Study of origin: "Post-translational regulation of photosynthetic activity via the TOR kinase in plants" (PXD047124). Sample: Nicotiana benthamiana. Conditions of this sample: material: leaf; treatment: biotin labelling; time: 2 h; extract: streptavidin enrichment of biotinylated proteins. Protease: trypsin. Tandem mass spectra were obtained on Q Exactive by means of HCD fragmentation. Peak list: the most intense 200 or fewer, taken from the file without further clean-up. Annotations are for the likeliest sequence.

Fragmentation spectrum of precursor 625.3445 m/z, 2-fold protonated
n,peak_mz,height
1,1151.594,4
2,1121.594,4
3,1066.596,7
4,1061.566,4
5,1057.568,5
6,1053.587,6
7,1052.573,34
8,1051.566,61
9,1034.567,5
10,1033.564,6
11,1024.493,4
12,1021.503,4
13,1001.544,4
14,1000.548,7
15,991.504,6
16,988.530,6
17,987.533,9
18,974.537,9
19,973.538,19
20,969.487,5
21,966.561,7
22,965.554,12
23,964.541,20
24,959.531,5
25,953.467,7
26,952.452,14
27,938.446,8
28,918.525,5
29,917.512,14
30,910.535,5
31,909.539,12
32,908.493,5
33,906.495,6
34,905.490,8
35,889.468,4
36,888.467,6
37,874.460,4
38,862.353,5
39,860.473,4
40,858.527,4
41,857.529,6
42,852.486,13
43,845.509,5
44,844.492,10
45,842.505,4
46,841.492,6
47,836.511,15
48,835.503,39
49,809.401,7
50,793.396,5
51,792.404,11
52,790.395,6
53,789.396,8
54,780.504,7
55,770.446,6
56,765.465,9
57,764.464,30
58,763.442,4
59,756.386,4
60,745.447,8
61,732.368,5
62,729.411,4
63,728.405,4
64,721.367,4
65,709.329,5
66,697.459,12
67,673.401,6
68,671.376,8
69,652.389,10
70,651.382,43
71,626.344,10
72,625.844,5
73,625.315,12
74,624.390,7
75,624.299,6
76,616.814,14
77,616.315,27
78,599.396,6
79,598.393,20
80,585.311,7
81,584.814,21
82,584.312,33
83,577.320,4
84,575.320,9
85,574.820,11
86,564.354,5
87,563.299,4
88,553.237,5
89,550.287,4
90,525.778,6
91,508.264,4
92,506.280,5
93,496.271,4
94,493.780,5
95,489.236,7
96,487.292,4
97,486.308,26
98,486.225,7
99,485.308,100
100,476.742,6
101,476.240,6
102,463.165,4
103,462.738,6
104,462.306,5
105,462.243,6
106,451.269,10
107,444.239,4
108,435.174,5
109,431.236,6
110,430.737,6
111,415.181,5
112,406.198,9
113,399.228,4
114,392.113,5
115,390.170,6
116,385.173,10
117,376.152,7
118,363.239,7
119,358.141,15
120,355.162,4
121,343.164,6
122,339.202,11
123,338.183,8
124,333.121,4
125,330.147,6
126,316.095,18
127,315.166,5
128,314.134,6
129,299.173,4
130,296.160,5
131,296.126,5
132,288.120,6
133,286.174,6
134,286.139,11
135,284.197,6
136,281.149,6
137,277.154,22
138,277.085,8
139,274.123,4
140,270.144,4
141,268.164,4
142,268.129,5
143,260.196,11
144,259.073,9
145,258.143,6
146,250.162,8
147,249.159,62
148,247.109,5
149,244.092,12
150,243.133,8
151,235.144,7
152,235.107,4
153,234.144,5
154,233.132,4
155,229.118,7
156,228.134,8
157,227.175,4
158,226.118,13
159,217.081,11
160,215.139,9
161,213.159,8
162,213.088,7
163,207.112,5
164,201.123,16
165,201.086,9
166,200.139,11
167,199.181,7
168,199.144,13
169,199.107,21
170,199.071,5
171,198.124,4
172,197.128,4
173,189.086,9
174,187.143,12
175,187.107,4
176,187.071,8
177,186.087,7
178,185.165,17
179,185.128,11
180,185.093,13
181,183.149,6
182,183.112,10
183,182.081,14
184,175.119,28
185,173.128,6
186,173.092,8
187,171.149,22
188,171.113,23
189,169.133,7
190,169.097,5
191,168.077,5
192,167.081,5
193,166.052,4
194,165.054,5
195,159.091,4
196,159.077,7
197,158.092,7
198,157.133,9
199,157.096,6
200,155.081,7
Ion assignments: y1 (175.119), y2 (338.183), y3 (451.269), y4 (564.354), y5 (651.382), y6 (764.464), y7 (835.503), y8 (964.541), y9 (1051.566), y10^2+ (574.820), b2 (199.107), b3 (286.139), b4 (415.181), b5 (486.225), y1-NH3 (158.092), y9-H2O (1033.564), b3-H2O (268.129), b10-H2O (1057.568), a2 (171.113), a3 (258.143), int SEA (288.120), int PSE-H2O (296.126), int PSE (314.134), int PSEA (385.173), y10^2+ isotope (575.320), y5 isotope (652.389), y6 isotope (765.465), y7 isotope (836.511), y9-H2O isotope (1034.567), y9 isotope (1052.573)
Ranked matches: {"TPSEAISILYR": 0.99}
Monoisotopic mass: 1248.6714 Da | Bonds covered: 10 of 10 | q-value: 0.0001 | Order taken from the database: none